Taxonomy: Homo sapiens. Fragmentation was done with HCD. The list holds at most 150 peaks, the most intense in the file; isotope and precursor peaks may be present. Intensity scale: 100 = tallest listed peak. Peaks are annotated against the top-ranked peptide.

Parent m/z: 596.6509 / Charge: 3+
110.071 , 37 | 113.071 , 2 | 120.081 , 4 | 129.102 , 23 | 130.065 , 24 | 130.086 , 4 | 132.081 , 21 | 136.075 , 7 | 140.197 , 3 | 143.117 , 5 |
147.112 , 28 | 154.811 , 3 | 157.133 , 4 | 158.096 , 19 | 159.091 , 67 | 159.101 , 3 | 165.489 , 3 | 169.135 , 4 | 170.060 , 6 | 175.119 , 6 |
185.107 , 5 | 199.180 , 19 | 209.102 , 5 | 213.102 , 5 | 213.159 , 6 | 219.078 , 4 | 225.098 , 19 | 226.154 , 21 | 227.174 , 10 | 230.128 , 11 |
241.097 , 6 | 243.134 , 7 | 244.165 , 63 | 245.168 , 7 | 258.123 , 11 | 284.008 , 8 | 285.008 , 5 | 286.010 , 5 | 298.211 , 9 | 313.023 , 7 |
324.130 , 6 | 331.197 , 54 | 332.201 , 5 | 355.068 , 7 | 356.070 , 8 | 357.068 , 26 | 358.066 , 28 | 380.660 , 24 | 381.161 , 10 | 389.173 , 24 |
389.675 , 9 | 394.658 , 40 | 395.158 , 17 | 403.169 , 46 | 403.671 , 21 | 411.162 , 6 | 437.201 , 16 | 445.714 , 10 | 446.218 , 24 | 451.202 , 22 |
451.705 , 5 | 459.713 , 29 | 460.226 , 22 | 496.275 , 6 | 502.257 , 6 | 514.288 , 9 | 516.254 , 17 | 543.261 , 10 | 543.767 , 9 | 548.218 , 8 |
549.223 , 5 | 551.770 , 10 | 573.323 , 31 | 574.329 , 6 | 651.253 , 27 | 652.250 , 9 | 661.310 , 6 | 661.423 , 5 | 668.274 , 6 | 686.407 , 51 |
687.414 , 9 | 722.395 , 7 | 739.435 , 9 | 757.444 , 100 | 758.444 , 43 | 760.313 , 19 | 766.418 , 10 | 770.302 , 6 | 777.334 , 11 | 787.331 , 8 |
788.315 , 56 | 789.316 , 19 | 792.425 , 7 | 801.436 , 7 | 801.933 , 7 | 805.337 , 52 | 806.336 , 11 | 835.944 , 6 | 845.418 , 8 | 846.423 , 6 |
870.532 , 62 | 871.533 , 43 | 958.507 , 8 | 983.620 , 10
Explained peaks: 147.11 y1, 244.17 y2, 331.20 y3, 573.32 y5, 686.41 y6, 757.44 y7, 870.53 y8, 983.62 y9, 722.40 y13++, 801.44 y15++, 258.12 b2, 668.27 b6, 805.34 b7, 403.17 b7++, 459.71 b8++, 516.25 b9++, 551.77 b10++, 129.10 y1-H2O, 130.09 y1-NH3, 226.15 y2-H2O, 739.44 y7-H2O, 792.43 y15-H2O++, 787.33 b7-H2O, 230.13 a2, 199.18 int. LL-CO, 209.10 int. HA, 225.10 int. SH, 227.17 int. LL, 243.13 int. LE, 298.21 int. LLA, 324.13 int. HAD, 411.16 int. SHAD, 110.07 immonium H, 159.09 immonium W, 245.17 y2 isotope, 332.20 y3 isotope, 403.67 b7++ isotope, 574.33 y5 isotope, 687.41 y6 isotope, 758.44 y7 isotope, 801.93 y15++ isotope, 806.34 b7 isotope, 871.53 y8 isotope
Match: WASHADHLLALLESPK (0.99)
PTMs: none; Molecular formula: C82H126N22O23; Calculated monoisotopic mass: 1786.9366 Da; Error: -3.2 ppm; Intensity explained: 59%; Backbone bonds with an ion: 12 of 15; Protein match: Zinc transporter ZIP4 (SLC39A4, Q6P5W5); Protein positions: 119-134; Residues the ladder does not order: H4-D6, L12-E13